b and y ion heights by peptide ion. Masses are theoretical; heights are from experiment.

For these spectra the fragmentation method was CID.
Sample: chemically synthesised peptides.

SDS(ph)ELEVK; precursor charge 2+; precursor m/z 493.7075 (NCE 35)
mz[147.113]=24.0 <y1>
mz[203.066]=57.0 <b2>
mz[246.181]=100.0 <y2>
mz[370.065]=14.0 <b3>
mz[375.224]=46.0 <y3>
mz[392.678]=9.0 <y6++>
mz[450.192]=27.0 <y7++>
mz[488.308]=31.0 <y4>
mz[499.107]=2.0 <b4>
mz[612.191]=14.0 <b5>
mz[617.350]=29.0 <y5>
mz[741.234]=23.0 <b6>
mz[784.349]=82.0 <y6>
mz[840.302]=15.0 <b7>
mz[899.376]=8.0 <y7>

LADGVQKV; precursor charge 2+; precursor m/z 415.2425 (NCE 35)
mz[185.128]=35.0 <b2>
mz[246.181]=11.0 <y2>
mz[300.155]=12.0 <b3>
mz[323.182]=3.0 <y6++>
mz[356.703]=13.0 <b7++>
mz[357.177]=11.0 <b4>
mz[358.701]=2.0 <y7++>
mz[374.240]=13.0 <y3>
mz[456.245]=10.0 <b5>
mz[473.308]=5.0 <y4>
mz[530.330]=17.0 <y5>
mz[584.304]=13.0 <b6>
mz[645.357]=100.0 <y6>
mz[712.399]=16.0 <b7>
mz[716.394]=16.0 <y7>

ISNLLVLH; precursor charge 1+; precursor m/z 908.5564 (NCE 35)
mz[269.161]=6.0 <y2>
mz[315.166]=8.0 <b3>
mz[368.229]=16.0 <y3>
mz[428.250]=14.0 <b4>
mz[481.313]=9.0 <y4>
mz[541.334]=30.0 <b5>
mz[594.397]=10.0 <y5>
mz[640.403]=100.0 <b6>
mz[708.440]=33.0 <y6>
mz[753.487]=61.0 <b7>
mz[795.472]=7.0 <y7>

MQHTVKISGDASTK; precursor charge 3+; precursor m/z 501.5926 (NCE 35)
mz[147.113]=2.1 <y1>
mz[248.160]=2.1 <y2>
mz[260.106]=23.7 <b2>
mz[261.132]=3.1 <y5++>
mz[333.159]=2.1 <y7++>
mz[335.193]=2.1 <y3>
mz[363.192]=9.3 <b6++>
mz[389.701]=10.3 <y8++>
mz[397.165]=13.4 <b3>
mz[406.230]=32.0 <y4>
mz[419.734]=20.6 <b7++>
mz[453.748]=20.6 <y9++>
mz[463.250]=11.3 <b8++>
mz[491.761]=5.2 <b9++>
mz[521.257]=3.1 <y5>
mz[549.274]=12.4 <b10++>
mz[553.806]=20.6 <y11++>
mz[578.278]=25.8 <y6>
mz[584.793]=2.1 <b11++>
mz[597.281]=15.5 <b5>
mz[622.336]=100.0 <y12++>
mz[628.309]=4.1 <b12++>
mz[665.310]=60.8 <y7>
mz[678.832]=14.4 <b13++>
mz[686.365]=18.6 <y13++>
mz[725.376]=8.2 <b6>
mz[778.394]=19.6 <y8>
mz[838.460]=5.2 <b7>
mz[906.489]=3.1 <y9>
mz[1005.557]=3.1 <y10>
mz[1106.605]=1.0 <y11>

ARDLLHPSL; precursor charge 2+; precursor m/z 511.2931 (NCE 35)
mz[219.134]=5.0 <y2>
mz[316.187]=57.0 <y3>
mz[340.211]=3.0 <y6++>
mz[343.172]=2.0 <b3>
mz[353.703]=10.0 <b6++>
mz[402.230]=5.0 <b7++>
mz[445.746]=23.0 <b8++>
mz[453.246]=4.0 <y4>
mz[569.341]=12.0 <b5>
mz[679.414]=2.0 <y6>
mz[706.399]=100.0 <b6>
mz[794.441]=1.0 <y7>

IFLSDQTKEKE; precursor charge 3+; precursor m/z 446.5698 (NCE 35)
mz[148.060]=12.0 <y1>
mz[261.160]=18.0 <b2>
mz[276.155]=2.0 <y2>
mz[317.674]=2.0 <y5++>
mz[374.244]=6.0 <b3>
mz[381.703]=4.0 <y6++>
mz[405.198]=2.0 <y3>
mz[439.217]=2.0 <y7++>
mz[467.256]=4.0 <b8++>
mz[482.733]=16.0 <y8++>
mz[531.777]=6.0 <b9++>
mz[539.275]=100.0 <y9++>
mz[576.303]=1.0 <b5>
mz[595.824]=54.0 <b10++>
mz[612.809]=35.0 <y10++>

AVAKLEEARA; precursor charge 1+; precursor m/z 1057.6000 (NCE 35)
mz[317.193]=7.0 <y3>
mz[370.245]=1.0 <b4>
mz[446.236]=9.0 <y4>
mz[483.329]=6.0 <b5>
mz[575.278]=2.0 <y5>
mz[612.372]=7.0 <b6>
mz[688.362]=3.0 <y6>
mz[741.414]=5.0 <b7>
mz[812.451]=6.0 <b8>
mz[816.457]=4.0 <y7>
mz[887.495]=3.0 <y8>
mz[968.552]=47.0 <b9>
mz[986.563]=100.0 <y9>

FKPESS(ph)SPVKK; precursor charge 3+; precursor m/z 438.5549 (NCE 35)
mz[147.113]=2.0 <y1>
mz[236.168]=5.0 <y4++>
mz[275.208]=2.0 <y2>
mz[276.171]=27.0 <b2>
mz[295.153]=3.0 <b5++>
mz[363.183]=1.0 <y6++>
mz[373.223]=2.0 <b3>
mz[374.276]=1.0 <y3>
mz[406.699]=100.0 <y7++>
mz[422.168]=1.0 <b7++>
mz[471.221]=28.0 <y8++>
mz[471.329]=16.0 <y4>
mz[502.266]=8.0 <b4>
mz[519.747]=85.0 <y9++>
mz[520.228]=52.0 <b9++>
mz[558.361]=2.0 <y5>
mz[583.794]=7.0 <y10++>
mz[589.298]=2.0 <b5>
mz[812.391]=3.0 <y7>

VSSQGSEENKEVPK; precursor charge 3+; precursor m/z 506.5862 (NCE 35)
mz[187.108]=6.0 <b2>
mz[244.166]=3.0 <y2>
mz[357.711]=2.0 <y6++>
mz[402.198]=1.0 <b4>
mz[422.232]=2.0 <y7++>
mz[486.753]=2.0 <y8++>
mz[530.269]=2.0 <y9++>
mz[558.780]=17.0 <y10++>
mz[622.810]=8.0 <y11++>
mz[637.797]=2.0 <b12++>
mz[666.326]=100.0 <y12++>
mz[686.323]=2.0 <b13++>
mz[709.842]=58.0 <y13++>

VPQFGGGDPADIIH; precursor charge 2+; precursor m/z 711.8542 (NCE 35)
mz[269.161]=7.0 <y2>
mz[325.187]=4.0 <b3>
mz[382.245]=9.0 <y3>
mz[472.255]=11.0 <b4>
mz[476.230]=1.0 <y10++>
mz[497.272]=4.0 <y4>
mz[529.277]=5.0 <b5>
mz[549.764]=1.0 <y11++>
mz[568.309]=2.0 <y5>
mz[586.298]=3.0 <b6>
mz[613.794]=8.0 <y12++>
mz[643.320]=4.0 <b7>
mz[662.320]=100.0 <y13++>
mz[665.362]=80.0 <y6>
mz[758.347]=58.0 <b8>
mz[780.389]=6.0 <y7>
mz[837.410]=7.0 <y8>
mz[894.432]=15.0 <y9>
mz[926.437]=3.0 <b10>
mz[951.453]=39.0 <y10>
mz[1041.464]=20.0 <b11>
mz[1098.521]=30.0 <y11>
mz[1154.548]=14.0 <b12>
mz[1226.580]=4.0 <y12>
mz[1267.632]=35.0 <b13>

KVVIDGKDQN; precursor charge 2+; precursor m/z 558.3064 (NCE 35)
mz[228.171]=20.6 <b2>
mz[261.119]=5.9 <y2>
mz[327.239]=44.1 <b3>
mz[428.250]=2.9 <b8++>
mz[440.323]=35.3 <b4>
mz[492.280]=26.5 <b9++>
mz[494.259]=8.8 <y9++>
mz[504.241]=8.8 <y4>
mz[612.372]=5.9 <b6>
mz[676.290]=67.6 <y6>
mz[740.466]=11.8 <b7>
mz[789.374]=58.8 <y7>
mz[855.493]=17.7 <b8>
mz[888.442]=100.0 <y8>
mz[987.511]=52.9 <y9>